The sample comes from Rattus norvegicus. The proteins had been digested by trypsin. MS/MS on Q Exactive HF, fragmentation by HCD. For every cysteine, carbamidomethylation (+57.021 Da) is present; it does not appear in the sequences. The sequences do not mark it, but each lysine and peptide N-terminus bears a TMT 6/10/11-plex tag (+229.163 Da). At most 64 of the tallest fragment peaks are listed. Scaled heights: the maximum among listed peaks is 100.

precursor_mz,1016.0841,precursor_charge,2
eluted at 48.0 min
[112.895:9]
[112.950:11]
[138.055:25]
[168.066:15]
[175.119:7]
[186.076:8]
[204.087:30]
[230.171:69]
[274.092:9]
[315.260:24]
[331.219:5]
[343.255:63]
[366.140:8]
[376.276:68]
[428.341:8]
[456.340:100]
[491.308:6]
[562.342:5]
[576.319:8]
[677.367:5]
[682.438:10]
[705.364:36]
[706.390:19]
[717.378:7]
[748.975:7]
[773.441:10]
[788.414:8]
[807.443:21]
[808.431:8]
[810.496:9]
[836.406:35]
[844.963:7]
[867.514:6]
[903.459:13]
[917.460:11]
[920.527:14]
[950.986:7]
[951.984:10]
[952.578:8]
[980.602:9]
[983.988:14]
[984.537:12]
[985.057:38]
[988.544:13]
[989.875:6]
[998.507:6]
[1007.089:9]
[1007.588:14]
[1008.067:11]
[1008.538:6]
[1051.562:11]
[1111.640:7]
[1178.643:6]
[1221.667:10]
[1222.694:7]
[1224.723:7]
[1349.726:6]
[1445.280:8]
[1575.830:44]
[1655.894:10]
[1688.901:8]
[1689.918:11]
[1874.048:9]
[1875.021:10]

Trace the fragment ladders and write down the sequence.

Precursor m/z 1016.0841, charge 2+, neutral mass 2030.154 Da.

The y ladder begins at 19.018 (water plus a proton) and is read from the C-terminus:
y1 376.276: +357.258 = K(+229.16)
y2 491.308: +115.032 = D
y3 562.342: +71.034 = A
y5 706.390: +144.048 = a gap that fits G + S (order open)
y6 807.443: +101.053 = T
y7 920.527: +113.084 = L/I
y8 1051.562: +131.035 = M
y10 1221.667: +170.105 = a gap that fits A + V, or G + L/I (order open)
y11 1349.726: +128.059 = Q
y13 1575.830: +226.104 = a gap that fits E + P (order open)
y14 1688.901: +113.071 = L/I
From: last y ion; to: whole peptide (MH+); difference: 342.26 = L/I with the terminal +229.16

b series, N-terminal residue first, counted from a proton (1.007):
b1 343.255: +342.248 = L/I with the terminal +229.16
b2 456.340: +113.085 = L/I
b4 682.438: +226.098 = a gap that fits E + P (order open)
b5 810.496: +128.058 = Q
b6 867.514: +57.018 = G
b7 980.602: +113.088 = L/I
b8 1111.640: +131.038 = M
b9 1224.723: +113.083 = L/I
b ion 1655.894: +431.171 = residues left unassigned
Gap between the last b ion and the whole peptide (MH+, less water): 357.26 = K(+229.16)

Sequence with mass gaps: LL[226.098 Da]QGLMLT[144.048 Da]ADK. Leu and Ile weigh the same, so both are written L.

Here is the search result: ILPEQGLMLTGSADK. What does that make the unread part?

226.098 Da is PE, whose residues add up to 226.095.
144.048 Da is GS, whose residues add up to 144.053.
Whole peptide: calculated 2030.149 Da, measured 2030.154.

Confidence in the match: near certain, 99%
Peak identities:
m/z 376.276: y1 +K
m/z 491.308: y2 +D
m/z 562.342: y3 +A
m/z 706.390: y5 +GS
m/z 807.443: y6 +T
m/z 920.527: y7 +L
m/z 1051.562: y8 +M
m/z 1221.667: y10 +GL
m/z 1349.726: y11 +Q
m/z 1575.830: y13 +PE
m/z 788.414: y13 2+
m/z 1688.901: y14 +L
m/z 844.963: y14 2+
m/z 343.255: b1 +I
m/z 456.340: b2 +L
m/z 682.438: b4 +PE
m/z 810.496: b5 +Q
m/z 867.514: b6 +G
m/z 980.602: b7 +L
m/z 1111.640: b8 +M
m/z 1224.723: b9 +L
m/z 1655.894: b14
m/z 315.260: a1
m/z 428.341: a2
m/z 1007.089: p-H2O 2+
m/z 1007.588: p-NH3 2+
m/z 230.171: cleaved tag
m/z 1689.918: y14 13C